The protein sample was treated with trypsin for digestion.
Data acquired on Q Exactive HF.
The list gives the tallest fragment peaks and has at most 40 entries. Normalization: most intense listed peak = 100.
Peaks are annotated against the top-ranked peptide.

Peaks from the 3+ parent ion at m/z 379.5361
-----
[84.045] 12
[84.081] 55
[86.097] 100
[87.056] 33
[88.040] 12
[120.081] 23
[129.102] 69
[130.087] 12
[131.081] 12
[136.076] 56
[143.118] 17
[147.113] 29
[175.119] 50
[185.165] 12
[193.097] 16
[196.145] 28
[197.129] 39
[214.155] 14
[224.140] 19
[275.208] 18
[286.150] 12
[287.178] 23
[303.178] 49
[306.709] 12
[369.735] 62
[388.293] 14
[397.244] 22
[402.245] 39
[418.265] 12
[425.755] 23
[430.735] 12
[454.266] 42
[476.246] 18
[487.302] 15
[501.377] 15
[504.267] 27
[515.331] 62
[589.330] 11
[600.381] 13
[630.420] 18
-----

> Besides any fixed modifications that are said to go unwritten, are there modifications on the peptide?
None.

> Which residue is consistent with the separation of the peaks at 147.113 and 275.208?
Between the peaks lies a gap of 128.095, matching lysine (K), for which the residue mass is 128.095.

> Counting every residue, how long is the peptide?
Its length is 10 residues.

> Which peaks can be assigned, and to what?
y1 +K (147.113) | y2 +K (275.208) | y3 +I (388.293) | y4 +I (501.377) | y5 +E (630.420) | y6²⁺ +Y (397.244) | y7²⁺ +G (425.755) | y8²⁺ +G (454.266) | y8³⁺ (303.178) | y1-H2O (129.102) | y1-NH3 (130.087) | y5-H2O²⁺ (306.709) | a1 (87.056) | Imm-E-H2O (84.045) | Imm-K-NH3 (84.081) | Imm-L/I (86.097) | Imm-D (88.040) | Imm-Y (136.076)

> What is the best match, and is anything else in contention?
{"NDGGYEIIKK": "high"}